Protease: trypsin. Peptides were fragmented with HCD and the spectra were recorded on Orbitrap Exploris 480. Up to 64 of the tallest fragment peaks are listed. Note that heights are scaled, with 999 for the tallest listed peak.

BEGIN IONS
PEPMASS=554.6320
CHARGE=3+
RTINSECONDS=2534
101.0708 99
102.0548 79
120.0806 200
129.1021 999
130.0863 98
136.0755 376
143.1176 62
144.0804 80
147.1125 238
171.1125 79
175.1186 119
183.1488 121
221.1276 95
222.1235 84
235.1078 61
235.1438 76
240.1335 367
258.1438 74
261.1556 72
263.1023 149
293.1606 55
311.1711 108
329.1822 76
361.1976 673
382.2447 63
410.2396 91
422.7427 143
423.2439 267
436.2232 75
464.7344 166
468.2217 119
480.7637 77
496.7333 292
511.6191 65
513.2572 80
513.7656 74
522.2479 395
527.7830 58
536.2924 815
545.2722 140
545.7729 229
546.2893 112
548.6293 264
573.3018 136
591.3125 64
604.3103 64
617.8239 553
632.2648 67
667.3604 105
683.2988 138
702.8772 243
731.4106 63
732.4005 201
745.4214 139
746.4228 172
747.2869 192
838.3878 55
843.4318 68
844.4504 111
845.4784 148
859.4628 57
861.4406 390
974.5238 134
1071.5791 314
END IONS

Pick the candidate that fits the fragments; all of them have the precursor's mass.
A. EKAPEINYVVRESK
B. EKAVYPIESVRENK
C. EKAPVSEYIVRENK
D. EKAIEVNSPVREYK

Option B. Matched b and y ions by option: 5 for A, 13 for B, 7 for C and 7 for D.

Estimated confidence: almost certain
Peak labels: [(147.1125, "y1 +K"), (261.1556, "y2 +N"), (732.4005, "y6"), (861.4406, "y7 +E"), (974.5238, "y8 +I"), (1071.5791, "y9 +P"), (536.2924, "y9(2+)"), (617.8239, "y10(2+) +Y"), (667.3604, "y11(2+) +V"), (702.8772, "y12(2+) +A"), (511.6191, "y13(3+) +K"), (258.1438, "b2 +EK"), (329.1822, "b3 +A"), (591.3125, "b5 +VY"), (129.1021, "y1-18"), (130.0863, "y1-17"), (843.4318, "y7-18"), (527.7830, "y9-17(2+)"), (240.1335, "b2-18"), (311.1711, "b3-18"), (410.2396, "b4-18"), (573.3018, "b5-18"), (102.0548, "a1"), (548.6293, "precursor-18(3+)"), (143.1176, "AV-28 internal"), (171.1125, "AV internal"), (136.0755, "immonium Y")]